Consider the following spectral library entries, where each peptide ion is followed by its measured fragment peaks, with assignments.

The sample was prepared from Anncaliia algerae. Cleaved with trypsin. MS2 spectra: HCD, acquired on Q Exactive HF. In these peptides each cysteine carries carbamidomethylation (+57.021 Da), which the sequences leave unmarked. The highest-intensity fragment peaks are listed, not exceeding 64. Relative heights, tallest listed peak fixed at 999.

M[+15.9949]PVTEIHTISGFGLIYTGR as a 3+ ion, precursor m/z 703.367
102.0554 199 imm(E)
110.0712 826 imm(H)
113.5970 186
120.0811 430 imm(F)
133.1601 181
136.0755 571 imm(Y)
147.1121 207
158.0933 232 y1-NH3
175.1185 295 y1
181.0971 266 b2-CH4SO
187.1449 203
214.0164 182
216.7309 500
217.1005 290 a2
245.0972 382 b2
280.1652 418 b3-CH4SO
380.6975 218
409.2118 249
412.7056 252 b7^2
431.2249 364
454.0787 291
454.2209 350 b8-H2O^2
463.2264 342 b8^2
481.2421 231 internal TEIH
496.2520 936 y4
600.2776 476
609.3357 560 y5
623.0659 227
683.0078 204
713.3582 245
779.4366 727 y7
780.4548 361
896.4996 243
983.5134 475
1070.5609 999 y10
1183.6434 267 y11
1284.6946 291 y12
1286.7201 263
1422.7905 291
Conf.: high, 99%